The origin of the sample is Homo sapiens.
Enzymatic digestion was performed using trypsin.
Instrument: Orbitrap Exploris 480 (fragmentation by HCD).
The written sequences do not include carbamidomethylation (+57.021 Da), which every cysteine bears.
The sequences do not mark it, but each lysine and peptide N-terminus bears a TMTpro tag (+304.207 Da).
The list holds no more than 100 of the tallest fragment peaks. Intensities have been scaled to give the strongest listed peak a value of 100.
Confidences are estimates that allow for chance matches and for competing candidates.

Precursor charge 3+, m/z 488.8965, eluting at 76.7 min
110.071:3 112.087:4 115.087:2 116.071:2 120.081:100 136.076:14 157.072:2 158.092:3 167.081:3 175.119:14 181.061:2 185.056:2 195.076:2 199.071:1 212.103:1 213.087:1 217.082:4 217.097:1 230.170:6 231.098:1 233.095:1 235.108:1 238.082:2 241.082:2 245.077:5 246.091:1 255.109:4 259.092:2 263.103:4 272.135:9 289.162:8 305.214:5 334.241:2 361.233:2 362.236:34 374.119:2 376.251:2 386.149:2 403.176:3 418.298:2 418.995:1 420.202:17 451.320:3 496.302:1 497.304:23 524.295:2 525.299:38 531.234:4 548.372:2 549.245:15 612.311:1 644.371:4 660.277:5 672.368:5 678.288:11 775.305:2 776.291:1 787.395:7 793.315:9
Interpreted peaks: 175.119 (y1) | 289.162 (y2) | 420.202 (y3) | 549.245 (y4) | 678.288 (y5) | 793.315 (y6) | 362.236 (b1) | 525.299 (b2) | 672.368 (b3) | 787.395 (b4) | 158.092 (y1-NH3) | 272.135 (y2-NH3) | 403.176 (y3-NH3) | 531.234 (y4-H2O) | 660.277 (y5-H2O) | 775.305 (y6-H2O) | 776.291 (y6-NH3) | 334.241 (a1) | 497.304 (a2) | 644.371 (a3) | 217.082 (internal-DE-CO) | 231.098 (internal-EE-CO) | 235.108 (internal-FD-CO) | 241.082 (internal-EE-H2O) | 245.077 (internal-DE) | 246.091 (internal-MN) | 259.092 (internal-EE) | 263.103 (internal-FD) | 374.119 (internal-DEE) | 112.087 (R-NH3 immonium) | 120.081 (F immonium) | 136.076 (Y immonium) | 305.214 (intact tag)
Top hit: GYFDEEMNR, 0.99
Mods: only the fixed ones; Bond coverage: 8 of 8; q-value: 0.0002; Measured neutral mass: 1463.668 Da; Order taken from the database: none